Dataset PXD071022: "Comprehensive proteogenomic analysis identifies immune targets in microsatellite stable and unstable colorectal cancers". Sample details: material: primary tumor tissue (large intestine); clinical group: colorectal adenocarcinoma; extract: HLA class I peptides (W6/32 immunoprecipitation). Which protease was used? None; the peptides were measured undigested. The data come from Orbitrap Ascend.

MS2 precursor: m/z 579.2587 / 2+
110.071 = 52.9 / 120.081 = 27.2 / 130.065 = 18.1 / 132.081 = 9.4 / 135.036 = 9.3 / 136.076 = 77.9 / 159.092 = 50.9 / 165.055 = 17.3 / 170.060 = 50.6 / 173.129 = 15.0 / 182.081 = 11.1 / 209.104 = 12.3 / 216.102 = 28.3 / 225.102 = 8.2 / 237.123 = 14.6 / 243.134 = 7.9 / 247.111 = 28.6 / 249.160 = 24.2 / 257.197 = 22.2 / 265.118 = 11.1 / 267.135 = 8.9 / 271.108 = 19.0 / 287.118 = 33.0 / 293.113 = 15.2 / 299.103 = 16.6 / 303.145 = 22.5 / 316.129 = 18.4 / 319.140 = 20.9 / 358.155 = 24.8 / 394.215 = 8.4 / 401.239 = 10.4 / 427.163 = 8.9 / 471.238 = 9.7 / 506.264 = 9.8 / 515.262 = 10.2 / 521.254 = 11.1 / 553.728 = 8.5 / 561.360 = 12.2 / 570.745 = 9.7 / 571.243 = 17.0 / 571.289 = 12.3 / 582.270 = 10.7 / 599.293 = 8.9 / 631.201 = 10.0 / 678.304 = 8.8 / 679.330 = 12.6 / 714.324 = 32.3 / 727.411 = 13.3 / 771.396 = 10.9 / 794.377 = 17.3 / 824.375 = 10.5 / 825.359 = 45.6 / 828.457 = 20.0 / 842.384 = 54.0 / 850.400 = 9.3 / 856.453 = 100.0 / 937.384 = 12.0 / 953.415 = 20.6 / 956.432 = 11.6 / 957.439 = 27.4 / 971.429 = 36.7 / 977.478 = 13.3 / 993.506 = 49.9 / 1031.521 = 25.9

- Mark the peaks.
  287.12 (y2); 358.16 (y3); 471.24 (y4); 599.29 (y5); 714.32 (y6); 842.38 (y7); 971.43 (y8); 316.13 (b2); 582.27 (y5-NH3); 824.38 (y7-H2O); 825.36 (y7-NH3); 953.42 (y8-H2O); 427.16 (b3-NH3); 570.75 (precursor-NH3++); 110.07 (H immonium); 159.09 (W immonium)

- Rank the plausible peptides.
  WEQDQIAHM
Estimated confidence: confident, 99%

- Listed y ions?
  y2, y3, y4, y5, y6, y7 and y8.

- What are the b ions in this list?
  b2.